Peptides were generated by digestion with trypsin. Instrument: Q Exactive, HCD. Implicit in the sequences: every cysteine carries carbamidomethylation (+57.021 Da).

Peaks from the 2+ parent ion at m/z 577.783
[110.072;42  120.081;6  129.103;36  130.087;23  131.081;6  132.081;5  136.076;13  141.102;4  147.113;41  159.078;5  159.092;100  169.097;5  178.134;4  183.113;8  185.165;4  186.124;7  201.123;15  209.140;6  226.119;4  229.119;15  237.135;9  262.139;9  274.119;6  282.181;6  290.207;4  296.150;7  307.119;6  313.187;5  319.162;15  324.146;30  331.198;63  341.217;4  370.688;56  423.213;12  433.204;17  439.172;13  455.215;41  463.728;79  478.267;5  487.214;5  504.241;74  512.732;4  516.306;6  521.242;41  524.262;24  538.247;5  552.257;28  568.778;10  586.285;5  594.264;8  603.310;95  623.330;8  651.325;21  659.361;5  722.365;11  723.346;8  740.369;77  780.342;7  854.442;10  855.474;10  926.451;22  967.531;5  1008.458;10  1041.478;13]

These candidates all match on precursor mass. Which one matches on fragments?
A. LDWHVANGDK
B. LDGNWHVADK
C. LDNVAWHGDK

(A)

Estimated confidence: 0.99
Fragment assignments:
  147.11 y1
  262.14 y2
  319.16 y3
  433.20 y4
  504.24 y5
  603.31 y6
  740.37 y7
  370.69 y7++
  926.45 y8
  463.73 y8++
  1041.48 y9
  521.24 y9++
  229.12 b2
  552.26 b4
  651.33 b5
  722.37 b6
  1008.46 b9
  129.10 y1-H2O
  130.09 y1-NH3
  487.21 y5-NH3
  586.29 y6-NH3
  723.35 y7-NH3
  455.22 y8-NH3++
  512.73 y9-NH3++
  201.12 a2
  524.26 a4
  623.33 a5
  568.78 precursor-H2O++
  209.14 internal-HV-CO
  237.14 internal-HV
  296.15 internal-WH-CO
  324.15 internal-WH
  423.21 internal-WHV
  439.17 internal-DWH
  110.07 immonium H
  159.09 immonium W